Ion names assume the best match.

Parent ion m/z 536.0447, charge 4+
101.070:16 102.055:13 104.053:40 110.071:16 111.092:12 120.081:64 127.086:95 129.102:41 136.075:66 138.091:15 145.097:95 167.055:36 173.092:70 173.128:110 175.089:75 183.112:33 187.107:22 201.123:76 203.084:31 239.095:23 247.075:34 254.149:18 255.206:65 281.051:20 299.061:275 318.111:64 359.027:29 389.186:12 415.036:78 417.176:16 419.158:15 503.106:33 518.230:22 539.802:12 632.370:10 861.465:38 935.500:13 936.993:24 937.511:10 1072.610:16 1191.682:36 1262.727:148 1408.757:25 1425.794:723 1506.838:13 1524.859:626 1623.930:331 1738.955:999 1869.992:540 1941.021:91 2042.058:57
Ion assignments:
- y9 2+, 539.802
- y10, 1191.682
- y11, 1262.727
- y12, 1425.794
- y13, 1524.859
- y14, 1623.930
- y15, 1738.955
- y16, 1869.992
- y16 2+, 935.500
- y17, 1941.021
- y18, 2042.058
- b2, 201.123
- b5, 518.230
- y12-NH3, 1408.757
- y13-H2O, 1506.838
- y15-NH3 2+, 861.465
- b2-H2O, 183.112
- b3-H2O, 254.149
- a2, 173.128
- int(TA-CO), 145.097
- int(TA), 173.092
- int(AM-CO), 175.089
- int(AM), 203.084
- int(MD), 247.075
- int(AMD), 318.111
- int(AMDV), 417.176
- int(TAMD), 419.158
- imm Q, 101.070
- imm M, 104.053
- imm Y, 136.075
Proposed peptide: VTAMDVVYALKRQGRTLYG (prob. 99%)
Mods: none
Calculated mass: 2140.1463 Da
Mass error: +1.6 ppm
Share of listed intensity explained: 83%
Bonds covered: 10 of 18
Measured neutral mass: 2140.150 Da
Order taken from the database: K11-G19

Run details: Species: Mus musculus. Which protease was used? None; the peptides were measured undigested. Which instrument? Q Exactive.